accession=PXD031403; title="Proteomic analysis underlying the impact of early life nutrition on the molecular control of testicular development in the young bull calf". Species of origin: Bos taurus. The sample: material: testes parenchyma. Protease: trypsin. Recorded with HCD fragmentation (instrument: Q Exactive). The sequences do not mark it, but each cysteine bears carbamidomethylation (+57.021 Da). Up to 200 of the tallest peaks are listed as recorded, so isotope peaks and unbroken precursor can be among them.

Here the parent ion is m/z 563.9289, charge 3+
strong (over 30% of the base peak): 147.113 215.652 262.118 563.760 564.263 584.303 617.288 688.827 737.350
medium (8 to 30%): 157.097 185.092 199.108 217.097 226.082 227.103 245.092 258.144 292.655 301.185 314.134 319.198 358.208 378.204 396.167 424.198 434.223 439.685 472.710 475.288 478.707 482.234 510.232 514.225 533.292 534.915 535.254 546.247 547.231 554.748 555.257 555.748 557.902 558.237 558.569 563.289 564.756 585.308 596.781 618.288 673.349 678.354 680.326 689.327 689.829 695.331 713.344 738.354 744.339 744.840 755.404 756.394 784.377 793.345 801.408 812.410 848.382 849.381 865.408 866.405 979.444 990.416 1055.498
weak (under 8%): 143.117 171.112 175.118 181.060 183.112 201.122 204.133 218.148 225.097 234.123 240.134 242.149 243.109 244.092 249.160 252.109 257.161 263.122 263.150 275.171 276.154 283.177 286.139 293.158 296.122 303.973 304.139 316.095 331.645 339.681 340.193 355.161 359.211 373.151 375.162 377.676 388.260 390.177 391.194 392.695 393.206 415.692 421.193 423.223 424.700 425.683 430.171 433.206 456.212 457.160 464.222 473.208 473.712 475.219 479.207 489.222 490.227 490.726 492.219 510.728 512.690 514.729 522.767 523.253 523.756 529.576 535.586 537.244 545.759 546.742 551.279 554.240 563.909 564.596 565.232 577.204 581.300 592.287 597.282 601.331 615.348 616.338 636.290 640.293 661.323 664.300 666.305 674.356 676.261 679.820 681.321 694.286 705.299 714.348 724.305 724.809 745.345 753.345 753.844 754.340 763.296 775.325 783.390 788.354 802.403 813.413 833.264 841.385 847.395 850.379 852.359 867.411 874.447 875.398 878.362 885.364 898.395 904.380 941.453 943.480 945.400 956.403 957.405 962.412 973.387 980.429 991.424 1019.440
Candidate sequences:
* SPEPSHNEVEPEGPGK	0.99
PTMs: none | Calculated mass: 1688.7642 Da | Intensity explained: 27% | Backbone bonds with an ion: 14 of 15 | Organism: Bos taurus
Fragment annotation:
y1 147.113
a2 157.097
b2 185.092
y2 204.133
y3-H2O 283.177
a3 286.139
y6 2+ 292.655
y6 2+ isotope 293.158
b3-H2O 296.122
y3 301.185
b3 314.134
y4 358.208
y4 isotope 359.211
b7 2+ 375.162
b8 2+ 439.685
b9 2+ 489.222
y15 3+ 534.915
y15 3+ isotope 535.254
y15 3+ 2nd isotope 535.586
internal PSHNE 565.232
y6 584.303
y6 isotope 585.308
y11 2+ 596.781
y11 2+ isotope 597.282
y12 2+ 640.293
internal PSHNEV 664.300
y13-H2O 2+ 679.820
y13 2+ 688.827
y13 2+ isotope 689.327
y13 2+ 2nd isotope 689.829
y7-H2O 695.331
y7 713.344
y7 isotope 714.348
y14-H2O 2+ 744.339
y14-H2O 2+ isotope 744.840
y14-H2O 2+ 2nd isotope 745.345
y14 2+ 753.345
y14 2+ isotope 753.844
y14 2+ 2nd isotope 754.340
y8 812.410
y8 isotope 813.413
b8 878.362
y9 941.453
y10 1055.498
Further peaks fit a co-eluting peptide: FNQGM[Oxidation]VDTAK/2 at m/z 563.76, with y2 218.148, b2 262.118, y3 319.198, b3 390.177, y4 434.223, y5 533.292, y6 680.326, y7 737.350, y8 865.408, y9 979.444